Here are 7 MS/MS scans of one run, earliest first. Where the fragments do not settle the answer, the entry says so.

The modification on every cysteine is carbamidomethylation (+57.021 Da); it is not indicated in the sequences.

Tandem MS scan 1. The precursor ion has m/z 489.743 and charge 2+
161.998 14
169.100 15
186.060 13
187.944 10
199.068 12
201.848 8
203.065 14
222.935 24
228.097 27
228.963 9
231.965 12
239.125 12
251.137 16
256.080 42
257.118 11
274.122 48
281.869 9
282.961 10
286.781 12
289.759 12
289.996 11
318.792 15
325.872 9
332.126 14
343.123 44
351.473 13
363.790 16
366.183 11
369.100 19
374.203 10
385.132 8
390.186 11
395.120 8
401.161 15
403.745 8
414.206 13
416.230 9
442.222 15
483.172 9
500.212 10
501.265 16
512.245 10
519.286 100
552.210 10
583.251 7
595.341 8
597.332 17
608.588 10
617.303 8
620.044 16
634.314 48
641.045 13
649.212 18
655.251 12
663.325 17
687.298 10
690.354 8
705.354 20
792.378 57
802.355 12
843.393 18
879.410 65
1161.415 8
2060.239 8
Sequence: VSSADSASVR - probable
Modifications: none
Fragment assignments: 519.286: y5 | 634.314: y6 | 705.354: y7 | 792.378: y8 | 879.410: y9 | 169.100: b2-H2O | 687.298: b8-H2O

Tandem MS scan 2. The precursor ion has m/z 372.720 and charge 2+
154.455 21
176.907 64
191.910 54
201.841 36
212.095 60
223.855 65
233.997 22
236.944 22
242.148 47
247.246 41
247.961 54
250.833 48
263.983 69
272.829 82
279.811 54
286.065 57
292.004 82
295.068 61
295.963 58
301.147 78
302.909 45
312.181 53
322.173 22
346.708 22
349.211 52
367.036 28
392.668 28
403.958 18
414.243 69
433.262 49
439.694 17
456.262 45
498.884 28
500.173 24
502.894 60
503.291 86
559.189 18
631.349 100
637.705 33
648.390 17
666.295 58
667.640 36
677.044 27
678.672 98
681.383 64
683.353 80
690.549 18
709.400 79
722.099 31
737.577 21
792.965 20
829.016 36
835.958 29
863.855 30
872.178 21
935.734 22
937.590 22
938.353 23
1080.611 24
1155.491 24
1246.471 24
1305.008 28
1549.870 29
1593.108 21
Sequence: unknown

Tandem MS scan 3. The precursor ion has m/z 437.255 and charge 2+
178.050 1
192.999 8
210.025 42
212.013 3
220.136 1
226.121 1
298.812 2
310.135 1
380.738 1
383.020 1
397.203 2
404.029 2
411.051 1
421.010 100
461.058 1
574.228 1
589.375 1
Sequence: NVAELTVK - possible
Fragment assignments: none

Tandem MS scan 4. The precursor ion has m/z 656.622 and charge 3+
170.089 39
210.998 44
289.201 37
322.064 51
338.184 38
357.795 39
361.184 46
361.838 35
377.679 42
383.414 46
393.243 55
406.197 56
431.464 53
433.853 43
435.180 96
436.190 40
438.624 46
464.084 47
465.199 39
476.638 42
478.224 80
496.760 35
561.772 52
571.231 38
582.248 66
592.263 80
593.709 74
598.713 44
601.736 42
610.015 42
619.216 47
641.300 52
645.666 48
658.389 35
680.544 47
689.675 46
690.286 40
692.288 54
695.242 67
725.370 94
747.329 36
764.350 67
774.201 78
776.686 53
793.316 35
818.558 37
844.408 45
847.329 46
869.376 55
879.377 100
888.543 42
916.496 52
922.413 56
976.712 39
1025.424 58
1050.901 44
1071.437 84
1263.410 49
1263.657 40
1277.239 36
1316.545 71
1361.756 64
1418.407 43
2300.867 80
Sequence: RADEM[+15.9949]AAGDLDTDIDTSR - possible
Fragment assignments: 478.224: y4 | 922.413: y8 | 690.286: b6 | 869.376: b9-CH4SO

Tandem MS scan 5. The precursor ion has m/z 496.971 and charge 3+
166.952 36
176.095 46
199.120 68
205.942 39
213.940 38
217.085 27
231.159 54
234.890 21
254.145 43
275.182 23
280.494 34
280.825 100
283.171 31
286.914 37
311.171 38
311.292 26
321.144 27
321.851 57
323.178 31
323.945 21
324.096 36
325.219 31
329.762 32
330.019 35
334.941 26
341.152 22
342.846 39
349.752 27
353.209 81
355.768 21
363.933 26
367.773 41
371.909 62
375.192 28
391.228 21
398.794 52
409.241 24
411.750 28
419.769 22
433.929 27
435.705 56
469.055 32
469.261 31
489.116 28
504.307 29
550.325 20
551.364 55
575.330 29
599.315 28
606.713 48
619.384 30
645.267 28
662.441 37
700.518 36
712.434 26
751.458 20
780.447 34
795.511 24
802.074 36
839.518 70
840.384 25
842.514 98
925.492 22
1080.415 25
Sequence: unassigned

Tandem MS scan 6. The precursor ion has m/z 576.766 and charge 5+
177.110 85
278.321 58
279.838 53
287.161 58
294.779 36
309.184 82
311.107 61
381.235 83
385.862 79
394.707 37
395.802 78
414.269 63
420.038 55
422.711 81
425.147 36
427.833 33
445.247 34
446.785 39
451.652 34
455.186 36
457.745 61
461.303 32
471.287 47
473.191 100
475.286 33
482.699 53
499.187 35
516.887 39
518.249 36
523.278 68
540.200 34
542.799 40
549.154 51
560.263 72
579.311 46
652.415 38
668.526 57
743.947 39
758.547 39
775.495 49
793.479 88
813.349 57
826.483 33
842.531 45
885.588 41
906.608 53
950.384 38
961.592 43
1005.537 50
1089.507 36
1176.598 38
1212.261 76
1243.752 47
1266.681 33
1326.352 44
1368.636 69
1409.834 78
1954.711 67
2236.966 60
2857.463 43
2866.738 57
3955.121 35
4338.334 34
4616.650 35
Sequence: unassigned

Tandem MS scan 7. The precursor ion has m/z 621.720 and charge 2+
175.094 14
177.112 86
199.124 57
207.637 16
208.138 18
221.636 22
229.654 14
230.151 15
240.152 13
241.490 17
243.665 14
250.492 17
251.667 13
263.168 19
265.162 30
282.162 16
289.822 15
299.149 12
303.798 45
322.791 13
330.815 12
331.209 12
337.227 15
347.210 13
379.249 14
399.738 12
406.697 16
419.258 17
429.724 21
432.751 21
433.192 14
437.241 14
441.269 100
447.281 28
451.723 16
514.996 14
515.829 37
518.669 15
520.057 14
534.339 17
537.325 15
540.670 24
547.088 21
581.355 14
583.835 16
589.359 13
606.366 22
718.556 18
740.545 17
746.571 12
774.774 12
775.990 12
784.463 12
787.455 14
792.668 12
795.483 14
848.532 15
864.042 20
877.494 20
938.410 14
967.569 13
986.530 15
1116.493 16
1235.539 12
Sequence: none found

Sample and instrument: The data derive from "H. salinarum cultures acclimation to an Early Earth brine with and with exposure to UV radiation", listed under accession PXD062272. Species of origin: Halobacterium salinarum NRC-1. The study tests whether acclimation of Halobacterium salinarum to Early Earth and Mars analogue brines changes cell envelope composition and affects how well envelope proteins survive UV irradiation in brine. Cell envelope extracts from control and brine-acclimated cultures were incubated in a chaotropic brine (E2), with or without UV exposure, and their proteins were profiled by LC-MS/MS. Experimental condition: strain: NRC-1; material: cell envelope extract; extract: cell envelope proteins, tryptic digest. Cleaved with trypsin. MS used: maXis.